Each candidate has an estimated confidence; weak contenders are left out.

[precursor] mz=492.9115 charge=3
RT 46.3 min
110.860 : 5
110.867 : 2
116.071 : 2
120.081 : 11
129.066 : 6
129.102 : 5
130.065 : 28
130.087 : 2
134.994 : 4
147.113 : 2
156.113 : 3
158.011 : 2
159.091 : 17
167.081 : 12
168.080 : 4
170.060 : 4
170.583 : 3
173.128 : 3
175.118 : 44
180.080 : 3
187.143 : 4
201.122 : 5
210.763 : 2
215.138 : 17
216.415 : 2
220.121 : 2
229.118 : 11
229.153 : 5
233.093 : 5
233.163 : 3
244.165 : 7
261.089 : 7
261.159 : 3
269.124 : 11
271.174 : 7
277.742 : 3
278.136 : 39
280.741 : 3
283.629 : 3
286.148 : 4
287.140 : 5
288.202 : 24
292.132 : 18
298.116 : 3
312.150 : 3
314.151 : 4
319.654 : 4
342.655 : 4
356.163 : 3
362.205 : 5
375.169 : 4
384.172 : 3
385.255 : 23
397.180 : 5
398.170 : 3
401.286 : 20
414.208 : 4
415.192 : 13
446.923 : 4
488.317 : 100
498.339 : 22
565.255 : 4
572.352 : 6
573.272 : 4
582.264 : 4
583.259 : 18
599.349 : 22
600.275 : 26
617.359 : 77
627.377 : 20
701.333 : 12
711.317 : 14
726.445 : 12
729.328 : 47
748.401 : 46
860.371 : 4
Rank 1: EREWQMESLIR [high]
Chemical formula: C63H101N19O20S | Matched intensity: 59% | Organism: Homo sapiens
Peak identities: y4 = 488.317 | y5 = 617.359 | b5 = 729.328 | y6 = 748.401 | y1 = 175.118 | y2 = 288.202 | y5-18 = 599.349 | y3 = 401.286 | b4-18 = 583.259 | b4-18^2 = 292.132 | imm(W) = 159.091 | b5-18 = 711.317 | b3 = 415.192 | a5 = 701.333 | b2-17 = 269.124 | int. ME = 261.089 | y2-17 = 271.174 | int. SL = 201.122 | int. ME-28 = 233.093 | b3-18 = 397.180 | b2 = 286.148 | b6 = 860.371 | int. SL-28 = 173.128 | b5-18^2 = 356.163 | b3-17 = 398.170

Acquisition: The sample originates from Homo sapiens. enzyme=trypsin. Fragmented using HCD.